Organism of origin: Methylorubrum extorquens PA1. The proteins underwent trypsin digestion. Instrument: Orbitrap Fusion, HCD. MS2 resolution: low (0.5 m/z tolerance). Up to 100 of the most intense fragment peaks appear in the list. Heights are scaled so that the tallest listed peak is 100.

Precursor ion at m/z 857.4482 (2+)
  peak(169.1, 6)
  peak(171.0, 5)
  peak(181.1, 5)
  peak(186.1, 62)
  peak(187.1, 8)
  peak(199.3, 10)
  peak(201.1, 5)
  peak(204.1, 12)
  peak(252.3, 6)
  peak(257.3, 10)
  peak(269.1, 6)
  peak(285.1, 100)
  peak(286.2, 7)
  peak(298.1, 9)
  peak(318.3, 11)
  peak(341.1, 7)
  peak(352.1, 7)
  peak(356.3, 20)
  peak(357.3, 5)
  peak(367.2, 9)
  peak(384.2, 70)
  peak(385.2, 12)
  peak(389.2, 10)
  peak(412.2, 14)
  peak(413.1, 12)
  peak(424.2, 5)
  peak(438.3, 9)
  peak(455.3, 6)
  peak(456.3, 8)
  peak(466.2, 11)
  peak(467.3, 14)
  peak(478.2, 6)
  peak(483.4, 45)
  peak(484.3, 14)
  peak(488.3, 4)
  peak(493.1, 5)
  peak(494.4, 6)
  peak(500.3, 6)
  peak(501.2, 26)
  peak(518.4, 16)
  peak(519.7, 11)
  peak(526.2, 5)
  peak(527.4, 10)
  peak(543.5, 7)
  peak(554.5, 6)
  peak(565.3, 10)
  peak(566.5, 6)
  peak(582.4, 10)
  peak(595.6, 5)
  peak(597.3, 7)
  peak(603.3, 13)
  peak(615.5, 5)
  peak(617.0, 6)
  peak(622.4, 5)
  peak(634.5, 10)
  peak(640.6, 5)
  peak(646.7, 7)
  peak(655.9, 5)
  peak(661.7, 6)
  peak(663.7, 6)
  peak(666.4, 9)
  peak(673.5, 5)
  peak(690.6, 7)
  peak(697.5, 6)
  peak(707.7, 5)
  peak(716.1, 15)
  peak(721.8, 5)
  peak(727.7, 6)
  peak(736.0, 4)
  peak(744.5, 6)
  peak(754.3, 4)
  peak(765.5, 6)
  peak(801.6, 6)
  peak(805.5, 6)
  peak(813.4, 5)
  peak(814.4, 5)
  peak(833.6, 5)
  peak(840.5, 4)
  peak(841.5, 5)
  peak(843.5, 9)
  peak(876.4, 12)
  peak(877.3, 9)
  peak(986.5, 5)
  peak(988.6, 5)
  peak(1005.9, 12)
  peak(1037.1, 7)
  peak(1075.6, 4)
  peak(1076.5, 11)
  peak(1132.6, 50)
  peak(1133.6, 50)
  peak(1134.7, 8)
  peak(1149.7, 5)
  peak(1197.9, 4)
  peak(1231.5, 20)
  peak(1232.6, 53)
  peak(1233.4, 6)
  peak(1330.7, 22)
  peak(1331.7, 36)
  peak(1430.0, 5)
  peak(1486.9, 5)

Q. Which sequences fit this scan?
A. ANVVVVGAQWGDEGKGK (confident)

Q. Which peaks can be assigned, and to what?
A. 169.1 b2-NH3+, 186.1 b2+, 204.1 y2+, 257.3 a3+, 285.1 b3+, 356.3 a4+, 367.2 b4-NH3+, 384.2 b4+, 385.2 b4+ isotope, 389.2 y4+, 455.3 a5+, 466.2 b5-NH3+, 483.4 b5+, 484.3 b5+ isotope, 500.3 y5-H2O+, 501.2 y5-NH3+, 518.4 y5+, 554.5 a6+, 565.3 b6-NH3+, 582.4 b6+, 622.4 b7-NH3+, 876.4 y8+, 986.5 y9-H2O+, 1075.6 y10+, 1132.6 y11+, 1231.5 y12+, 1330.7 y13+

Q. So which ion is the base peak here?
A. Ion b3+ is the peak at m/z 285.1: the first 3 residues (ANV), charge 1+.

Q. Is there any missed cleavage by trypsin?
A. It contains 1, located after K15.

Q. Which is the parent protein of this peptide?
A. Adenylosuccinate synthetase (purA, B7L289), residues 2 to 18.